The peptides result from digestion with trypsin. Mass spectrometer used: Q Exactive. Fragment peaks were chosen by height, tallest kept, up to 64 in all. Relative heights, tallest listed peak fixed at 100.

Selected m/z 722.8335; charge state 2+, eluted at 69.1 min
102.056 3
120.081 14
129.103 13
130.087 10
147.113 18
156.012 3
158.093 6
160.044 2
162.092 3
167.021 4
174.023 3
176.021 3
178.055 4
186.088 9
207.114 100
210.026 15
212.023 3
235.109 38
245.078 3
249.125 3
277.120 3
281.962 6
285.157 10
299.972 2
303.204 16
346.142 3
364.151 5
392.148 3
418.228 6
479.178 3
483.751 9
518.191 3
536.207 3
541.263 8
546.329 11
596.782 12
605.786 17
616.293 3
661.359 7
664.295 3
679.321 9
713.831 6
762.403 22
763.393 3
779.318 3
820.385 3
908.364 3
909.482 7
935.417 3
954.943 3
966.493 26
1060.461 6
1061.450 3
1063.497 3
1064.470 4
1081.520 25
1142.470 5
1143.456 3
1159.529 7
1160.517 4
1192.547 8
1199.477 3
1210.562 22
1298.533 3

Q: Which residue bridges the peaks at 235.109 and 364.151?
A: The gap is 129.042, which matches glutamate (E), residue mass 129.043.

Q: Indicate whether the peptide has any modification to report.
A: None.

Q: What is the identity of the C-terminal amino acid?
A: Lysine, K.

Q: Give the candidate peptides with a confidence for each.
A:
#1 SFEDGFTDKDGVK 99%

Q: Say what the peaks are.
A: 102.06: imm E, 120.08: imm F, 129.10: y(1)-H2O, 130.09: y(1)-NH3, 147.11: y(1), 207.11: a(2), 235.11: b(2), 245.08: int. ED, 249.13: int. FT, 277.12: int. FE, 303.20: y(3), 346.14: b(3)-H2O, 364.15: b(3), 392.15: int. FED, 418.23: y(4), 479.18: b(4), 483.75: y(9)^2+, 518.19: b(5)-H2O, 541.26: y(10)^2+, 546.33: y(5), 596.78: y(11)-H2O^2+, 605.79: y(11)^2+, 661.36: y(6), 679.32: y(12)^2+, 713.83: p-H2O^2+, 762.40: y(7), 966.49: y(9), 1081.52: y(10), 1142.47: b(10), 1192.55: y(11)-H2O, 1210.56: y(11)